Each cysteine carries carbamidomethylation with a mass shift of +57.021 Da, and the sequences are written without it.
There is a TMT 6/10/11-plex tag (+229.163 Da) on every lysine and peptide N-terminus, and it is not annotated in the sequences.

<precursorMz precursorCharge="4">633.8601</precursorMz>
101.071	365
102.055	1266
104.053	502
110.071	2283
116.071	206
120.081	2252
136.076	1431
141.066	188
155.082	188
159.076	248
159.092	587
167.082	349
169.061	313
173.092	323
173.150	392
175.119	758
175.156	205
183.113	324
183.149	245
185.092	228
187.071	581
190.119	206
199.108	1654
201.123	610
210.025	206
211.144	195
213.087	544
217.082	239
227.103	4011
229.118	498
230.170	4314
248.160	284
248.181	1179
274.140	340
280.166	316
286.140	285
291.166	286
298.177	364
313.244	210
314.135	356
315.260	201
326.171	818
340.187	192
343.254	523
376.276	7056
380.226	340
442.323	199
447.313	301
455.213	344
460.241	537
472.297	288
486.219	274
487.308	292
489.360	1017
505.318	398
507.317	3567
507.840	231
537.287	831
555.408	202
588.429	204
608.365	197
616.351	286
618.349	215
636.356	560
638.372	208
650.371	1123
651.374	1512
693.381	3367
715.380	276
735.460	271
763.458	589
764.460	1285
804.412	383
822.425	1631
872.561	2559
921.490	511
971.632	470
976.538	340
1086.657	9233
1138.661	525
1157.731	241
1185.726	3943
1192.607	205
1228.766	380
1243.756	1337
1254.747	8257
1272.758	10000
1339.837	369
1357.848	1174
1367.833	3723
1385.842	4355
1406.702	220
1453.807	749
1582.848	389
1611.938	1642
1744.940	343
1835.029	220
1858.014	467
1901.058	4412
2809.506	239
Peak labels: b8 1272.758, b6 1086.657, b8-H2O 1254.747, y1 376.276, b9 1385.842, cleaved tag 230.170, int PE 227.103, b7 1185.726, b9-H2O 1367.833, y2 507.317, y4 693.381, b4 872.561, int PE-CO 199.108, b11 1611.938, y5 822.425, Imm-E 102.055, a9 1357.848, int PEV 326.171, int SL 201.123, int EG 187.071, y3 636.356, b1 343.254, y6 921.490, Imm-M 104.053, int EV 229.118, b5 971.632, y5-H2O 804.412, int SLP 298.177, int PEVE 455.213, int SL-H2O 183.113, int SLP-H2O 280.166, int EG-H2O 169.061, int VEG 286.140, y11-NH3(2+) 715.380, int EG-CO 159.076, int LP-CO 183.149, a7 1157.731, y3-H2O 618.349, a1 315.260, int LP 211.144, int LPE 340.187
Assignment: LKGDVDVSLPEVEGEMK
Est. probability: 99%
Lower-ranked matches: none found
Mods: only the fixed ones; Molecular formula: C103[13C]12H193N22[15N]3O35S; Explained intensity: 70%; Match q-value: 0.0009; Protein match: Neuroblast differentiation-associated protein AHNAK (AHNAK, Q09666); Order not fixed by the main ion series: K2-D4, P10-E11

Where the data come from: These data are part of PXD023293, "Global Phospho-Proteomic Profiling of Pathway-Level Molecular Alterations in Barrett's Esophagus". Sample species: Homo sapiens. Conditions of this sample: material: esophageal biopsy; multiplexed: Barrett's esophagus, paired adjacent normal and non-Barrett's control biopsies. Proteolysis: trypsin. The spectra were recorded on Q Exactive HF-X. These are deconvoluted peaks, so an ion of higher charge, the precursor included, can appear at its 1+ m/z.